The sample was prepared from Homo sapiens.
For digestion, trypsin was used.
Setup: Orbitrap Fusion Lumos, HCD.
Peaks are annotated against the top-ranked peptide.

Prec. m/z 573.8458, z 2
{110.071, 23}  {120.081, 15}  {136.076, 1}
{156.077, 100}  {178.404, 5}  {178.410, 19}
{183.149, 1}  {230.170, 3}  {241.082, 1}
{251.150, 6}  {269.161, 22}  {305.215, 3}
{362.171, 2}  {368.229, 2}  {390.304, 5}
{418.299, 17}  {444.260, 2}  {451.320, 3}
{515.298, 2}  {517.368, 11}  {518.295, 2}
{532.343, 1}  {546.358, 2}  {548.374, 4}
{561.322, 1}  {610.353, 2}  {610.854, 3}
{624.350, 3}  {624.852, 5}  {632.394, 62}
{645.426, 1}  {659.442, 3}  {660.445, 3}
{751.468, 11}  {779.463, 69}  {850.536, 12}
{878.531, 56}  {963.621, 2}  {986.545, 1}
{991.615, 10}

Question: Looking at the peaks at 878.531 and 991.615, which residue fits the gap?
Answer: Between the peaks lies a gap of 113.084, matching leucine or isoleucine (L/I), for which the residue mass is 113.084.

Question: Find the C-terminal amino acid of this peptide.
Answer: Histidine, i.e. H.

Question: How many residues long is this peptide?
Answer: The peptide has 7 residues.

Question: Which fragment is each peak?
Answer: 110.071 -> imm(H), 120.081 -> imm(F), 156.077 -> y1+, 251.150 -> y2-H2O+, 269.161 -> y2+, 305.215 -> intact tag, 362.171 -> int(VDF), 368.229 -> y3+, 390.304 -> a1+, 418.299 -> b1+, 515.298 -> y4+, 517.368 -> b2+, 632.394 -> b3+, 751.468 -> a4+, 779.463 -> b4+, 850.536 -> a5+, 878.531 -> b5+, 963.621 -> a6+, 991.615 -> b6+

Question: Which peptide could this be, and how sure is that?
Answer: [TMTpro]-LVDFVIH
Assignment confidence: 99%

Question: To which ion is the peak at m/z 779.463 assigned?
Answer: That peak, m/z 779.463, is b4+: the first 4 residues (LVDF), charge 1+.